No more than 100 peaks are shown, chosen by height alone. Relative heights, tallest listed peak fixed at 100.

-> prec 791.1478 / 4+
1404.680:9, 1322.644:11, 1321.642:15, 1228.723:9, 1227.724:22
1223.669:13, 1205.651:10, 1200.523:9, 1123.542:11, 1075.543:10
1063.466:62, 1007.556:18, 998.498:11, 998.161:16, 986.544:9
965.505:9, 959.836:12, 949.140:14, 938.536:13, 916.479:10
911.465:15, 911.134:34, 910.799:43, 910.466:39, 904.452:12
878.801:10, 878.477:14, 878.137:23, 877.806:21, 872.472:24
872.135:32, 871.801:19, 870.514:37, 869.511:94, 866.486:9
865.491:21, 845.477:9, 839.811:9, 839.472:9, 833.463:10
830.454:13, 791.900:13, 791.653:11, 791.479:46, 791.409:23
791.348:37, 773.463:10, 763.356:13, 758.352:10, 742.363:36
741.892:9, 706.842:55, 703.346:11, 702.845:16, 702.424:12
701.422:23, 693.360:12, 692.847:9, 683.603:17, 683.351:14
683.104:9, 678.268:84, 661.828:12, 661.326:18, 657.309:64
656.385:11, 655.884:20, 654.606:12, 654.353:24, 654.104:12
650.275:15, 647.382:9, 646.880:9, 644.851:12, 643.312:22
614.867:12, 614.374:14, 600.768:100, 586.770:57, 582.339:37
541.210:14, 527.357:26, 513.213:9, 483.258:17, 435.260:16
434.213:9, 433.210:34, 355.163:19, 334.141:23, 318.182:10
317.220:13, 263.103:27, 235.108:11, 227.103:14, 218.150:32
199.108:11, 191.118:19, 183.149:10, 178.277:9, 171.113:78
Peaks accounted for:
171.113,b2
218.150,y2
317.220,y3
318.182,b3
334.141,AFD internal
355.163,PEQ internal
433.210,b4
434.213,b4 iso1
435.260,y9 2+
483.258,PEQK internal
527.357,y5
661.326,y13 2+
661.828,y13 2+ iso1
701.422,y7
702.424,y7 iso1
702.845,y14-H3PO4 2+
703.346,y14-H3PO4 2+ iso1
869.511,y9
870.514,y9 iso1
910.466,y25 3+
910.799,y25 3+ iso1
911.134,y25 3+ iso2
911.465,y25 3+ iso3
938.536,y10-H3PO4
1075.543,y20 2+
1123.542,y11
1223.669,y13-H3PO4
1321.642,y13
1322.644,y13 iso1
1404.680,y14-H3PO4
Peptide candidates:
1. VAFDPEQKPLHGVLKT(ph)PTSS(ph)PASSPLVAK (confidence 90%)
2. VAFDPEQKPLHGVLKT(ph)PTS(ph)SPASSPLVAK (confidence 10%)
These differ only in where the modification sits.
Modifications: phosphorylation on T16 and phosphorylation on S20
Monoisotopic mass: 3160.5611 Da
Explained intensity: 34%
Observed mass: 3160.562 Da

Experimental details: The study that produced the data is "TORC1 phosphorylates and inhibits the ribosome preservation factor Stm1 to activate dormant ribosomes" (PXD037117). Species listed for the study: Saccharomyces cerevisiae and Homo sapiens. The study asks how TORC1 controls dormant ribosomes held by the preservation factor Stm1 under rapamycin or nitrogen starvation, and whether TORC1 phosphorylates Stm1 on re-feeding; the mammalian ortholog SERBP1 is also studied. Experimental condition: extract: phosphopeptides (Fe(III)-IMAC enrichment). MS/MS acquired on Orbitrap Fusion Lumos.